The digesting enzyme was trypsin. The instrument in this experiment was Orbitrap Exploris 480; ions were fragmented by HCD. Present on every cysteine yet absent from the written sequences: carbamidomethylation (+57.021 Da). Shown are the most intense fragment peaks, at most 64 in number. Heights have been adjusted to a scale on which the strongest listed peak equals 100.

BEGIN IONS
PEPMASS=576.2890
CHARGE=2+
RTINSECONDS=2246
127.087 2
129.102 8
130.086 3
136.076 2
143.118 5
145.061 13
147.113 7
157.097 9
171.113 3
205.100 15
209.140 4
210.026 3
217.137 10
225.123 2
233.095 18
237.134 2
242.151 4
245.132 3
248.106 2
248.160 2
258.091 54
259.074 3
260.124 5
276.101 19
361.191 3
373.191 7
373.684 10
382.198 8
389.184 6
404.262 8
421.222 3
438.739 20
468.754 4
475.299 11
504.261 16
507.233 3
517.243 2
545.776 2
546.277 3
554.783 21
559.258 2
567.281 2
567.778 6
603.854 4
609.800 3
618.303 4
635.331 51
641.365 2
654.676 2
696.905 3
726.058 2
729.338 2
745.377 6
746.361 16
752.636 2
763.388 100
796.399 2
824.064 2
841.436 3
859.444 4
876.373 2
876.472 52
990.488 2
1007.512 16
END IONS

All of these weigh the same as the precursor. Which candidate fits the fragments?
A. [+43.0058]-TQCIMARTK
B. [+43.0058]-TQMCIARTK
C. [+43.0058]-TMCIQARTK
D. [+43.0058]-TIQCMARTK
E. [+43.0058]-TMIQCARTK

The answer is E. Ion types: b and y; matched: 7 for A, 7 for B, 10 for C, 7 for D and 15 for E.

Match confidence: 85%
Interpreted peaks: y1-H2O 129.102; y1-NH3 130.086; b1 145.061; y1 147.113; int. MI-CO 217.137; int. IQ 242.151; int. MI 245.132; a2 248.106; y2 248.160; b2-H2O 258.091; b2 276.101; a3 361.191; y6-H2O²⁺ 373.191; y6-NH3²⁺ 373.684; y6²⁺ 382.198; b3 389.184; y3 404.262; y7²⁺ 438.739; y4 475.299; y8²⁺ 504.261; b4 517.243; parent-H2O²⁺ 567.281; parent-NH3²⁺ 567.778; y5-NH3 618.303; y5 635.331; y6-H2O 745.377; y6-NH3 746.361; y6 763.388; y7-NH3 859.444; y7 876.472; y8-NH3 990.488; y8 1007.512